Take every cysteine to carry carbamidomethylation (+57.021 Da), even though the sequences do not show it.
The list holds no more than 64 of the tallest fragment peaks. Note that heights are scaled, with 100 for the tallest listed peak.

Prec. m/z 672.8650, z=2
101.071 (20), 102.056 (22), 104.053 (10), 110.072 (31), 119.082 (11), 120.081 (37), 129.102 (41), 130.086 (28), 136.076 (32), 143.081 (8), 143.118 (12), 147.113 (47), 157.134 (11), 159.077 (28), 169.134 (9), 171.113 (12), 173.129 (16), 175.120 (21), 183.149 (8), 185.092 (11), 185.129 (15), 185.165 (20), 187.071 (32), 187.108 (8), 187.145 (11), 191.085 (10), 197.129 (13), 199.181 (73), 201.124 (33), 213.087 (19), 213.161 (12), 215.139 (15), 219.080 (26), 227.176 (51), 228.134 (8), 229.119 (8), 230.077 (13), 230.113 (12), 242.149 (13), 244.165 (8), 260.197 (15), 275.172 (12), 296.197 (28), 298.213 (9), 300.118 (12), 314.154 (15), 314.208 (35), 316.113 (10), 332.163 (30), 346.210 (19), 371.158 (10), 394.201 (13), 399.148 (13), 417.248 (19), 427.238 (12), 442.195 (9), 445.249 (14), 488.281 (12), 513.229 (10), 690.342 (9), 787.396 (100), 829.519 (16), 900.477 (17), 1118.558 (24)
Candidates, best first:
  LLSMLPSDAAAGAK (confidence 0.99)
Modifications: none; Theoretical neutral mass: 1343.7119 Da; Mass error: +2.6 ppm; Intensity explained: 62%; From protein: ArgoN domain-containing protein (CELE_Y66D12A.19, Q95PZ6); Location: 95-108; Measured neutral mass: 1343.715 Da; Order not shown by the fragments: S7-D8, G12-A13
Ion assignments: 147.11 -> y1, 275.17 -> y3, 346.21 -> y4, 417.25 -> y5, 488.28 -> y6, 690.34 -> y8, 787.40 -> y9, 394.20 -> y9++, 900.48 -> y10, 1118.56 -> y12, 227.18 -> b2, 314.21 -> b3, 445.25 -> b4, 129.10 -> y1-H2O, 130.09 -> y1-NH3, 201.12 -> y2-NH3, 296.20 -> b3-H2O, 427.24 -> b4-H2O, 199.18 -> a2, 143.08 -> int(AA), 159.08 -> int(DA-CO), 185.09 -> int(PS), 187.07 -> int(DA), 191.09 -> int(SM-CO), 219.08 -> int(SM), 300.12 -> int(PSD), 314.15 -> int(LSM-H2O), 332.16 -> int(LSM), 371.16 -> int(PSDA), 442.20 -> int(PSDAA), 513.23 -> int(PSDAAA), 104.05 -> immonium M

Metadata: Organisms in this study: Caenorhabditis elegans and Homo sapiens. Cleaved with trypsin. MS instrument: Q Exactive HF | fragmentation: HCD.